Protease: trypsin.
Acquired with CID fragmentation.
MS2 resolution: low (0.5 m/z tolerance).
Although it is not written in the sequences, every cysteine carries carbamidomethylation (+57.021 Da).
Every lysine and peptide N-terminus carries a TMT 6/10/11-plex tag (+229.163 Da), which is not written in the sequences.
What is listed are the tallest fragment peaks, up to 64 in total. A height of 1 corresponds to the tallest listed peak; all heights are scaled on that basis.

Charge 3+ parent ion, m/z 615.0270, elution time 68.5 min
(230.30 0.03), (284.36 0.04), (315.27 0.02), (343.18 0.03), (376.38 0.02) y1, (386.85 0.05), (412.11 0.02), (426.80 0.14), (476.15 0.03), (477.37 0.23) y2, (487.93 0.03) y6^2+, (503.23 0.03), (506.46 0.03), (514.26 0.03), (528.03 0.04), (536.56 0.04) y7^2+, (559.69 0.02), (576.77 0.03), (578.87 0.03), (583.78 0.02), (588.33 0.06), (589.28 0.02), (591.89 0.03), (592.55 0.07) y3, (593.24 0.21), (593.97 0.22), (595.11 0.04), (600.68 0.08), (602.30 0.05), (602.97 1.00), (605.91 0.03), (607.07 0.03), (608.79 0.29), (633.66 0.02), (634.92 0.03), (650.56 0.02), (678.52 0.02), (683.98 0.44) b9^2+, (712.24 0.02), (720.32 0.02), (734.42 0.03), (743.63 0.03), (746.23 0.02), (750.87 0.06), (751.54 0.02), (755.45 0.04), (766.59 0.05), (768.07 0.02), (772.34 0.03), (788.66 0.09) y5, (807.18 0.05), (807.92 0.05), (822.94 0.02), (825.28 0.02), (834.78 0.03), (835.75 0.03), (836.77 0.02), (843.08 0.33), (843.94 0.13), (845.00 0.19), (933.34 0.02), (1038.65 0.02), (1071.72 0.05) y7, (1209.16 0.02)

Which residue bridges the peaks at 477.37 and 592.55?
That is a gap of 115.18, so it matches aspartate (D) (residue mass 115.03).

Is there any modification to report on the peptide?
No, there is none to report.

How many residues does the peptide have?
Peptide length = 11 residues.

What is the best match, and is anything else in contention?
LCLRPWPVDTK (prob. 99%)

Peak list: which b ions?
b9.

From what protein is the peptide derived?
Ankyrin repeat and SOCS box protein 6 (Asb6, Q91ZU1, Mus musculus), residues 383 to 393.

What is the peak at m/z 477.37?
What appears at m/z 477.37 is y2, namely the last 2 residues (TK), charge 1+.

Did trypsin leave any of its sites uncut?
None.